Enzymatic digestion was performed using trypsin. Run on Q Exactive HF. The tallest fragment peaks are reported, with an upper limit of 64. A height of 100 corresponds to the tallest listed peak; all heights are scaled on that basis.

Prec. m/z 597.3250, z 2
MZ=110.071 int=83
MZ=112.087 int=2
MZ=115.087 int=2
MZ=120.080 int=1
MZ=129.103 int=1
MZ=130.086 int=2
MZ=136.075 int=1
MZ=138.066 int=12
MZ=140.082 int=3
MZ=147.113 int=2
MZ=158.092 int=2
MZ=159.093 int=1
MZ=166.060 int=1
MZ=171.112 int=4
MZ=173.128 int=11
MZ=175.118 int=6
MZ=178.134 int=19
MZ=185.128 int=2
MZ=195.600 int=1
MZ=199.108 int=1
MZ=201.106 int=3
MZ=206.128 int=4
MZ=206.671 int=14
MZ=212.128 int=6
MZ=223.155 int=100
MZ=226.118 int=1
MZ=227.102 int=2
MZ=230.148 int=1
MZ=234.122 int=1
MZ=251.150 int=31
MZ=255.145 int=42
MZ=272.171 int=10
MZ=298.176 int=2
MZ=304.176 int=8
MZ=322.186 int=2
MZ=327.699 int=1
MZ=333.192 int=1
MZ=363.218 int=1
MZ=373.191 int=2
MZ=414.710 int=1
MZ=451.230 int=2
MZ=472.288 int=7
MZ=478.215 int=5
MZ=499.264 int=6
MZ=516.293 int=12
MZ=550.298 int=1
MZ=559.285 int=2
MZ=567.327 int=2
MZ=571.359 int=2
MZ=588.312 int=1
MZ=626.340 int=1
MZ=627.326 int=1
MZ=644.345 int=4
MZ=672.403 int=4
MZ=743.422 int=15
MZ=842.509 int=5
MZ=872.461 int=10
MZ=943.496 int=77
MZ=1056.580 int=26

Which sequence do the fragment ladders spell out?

Neutral precursor mass: 1192.635 Da, from m/z 597.3250 at charge 2+.

The y series is read from the C-terminus and starts from water plus a proton (19.018):
y1 175.118: +156.100 = R
y2 272.171: +97.053 = P
y4 516.293: +244.122 = a gap, perhaps F + P, or L/I + M
y5 644.345: +128.052 = Q
y6 743.422: +99.077 = V
y7 872.461: +129.039 = E
y8 943.496: +71.035 = A
y9 1056.580: +113.084 = L/I
Beyond the last y ion, up to the whole peptide (MH+): 137.06 = H

Series: b; read from: N-terminus; start: a proton (1.007):
b2 251.150: +250.143 = a gap, perhaps H + L/I
b3 322.186: +71.036 = A
b4 451.230: +129.044 = E
b5 550.298: +99.068 = V

These singly charged ions give only part of the sequence: HLAEVQ(244.122 Da)PR. Each L may be isoleucine.

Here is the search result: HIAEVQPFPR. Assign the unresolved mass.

244.122 Da is PF, whose residues add up to 244.121.
The whole peptide comes to 1192.635 Da, against 1192.635 measured.

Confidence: 99%
Fragment ions: y1 = 175.118 | y2 = 272.171 | y4 = 516.293 | y5 = 644.345 | y6 = 743.422 | y7 = 872.461 | y8 = 943.496 | y9 = 1056.580 | b2 = 251.150 | b3 = 322.186 | b4 = 451.230 | b5 = 550.298 | y1-NH3 = 158.092 | y2-NH3 = 255.145 | y4-NH3 = 499.264 | y5-NH3 = 627.326 | b3-H2O = 304.176 | a2 = 223.155 | precursor-H2O++ = 588.312 | int IA = 185.128 | int QP = 226.118 | H immonium = 110.071 | R-NH3 immonium = 112.087 | F immonium = 120.080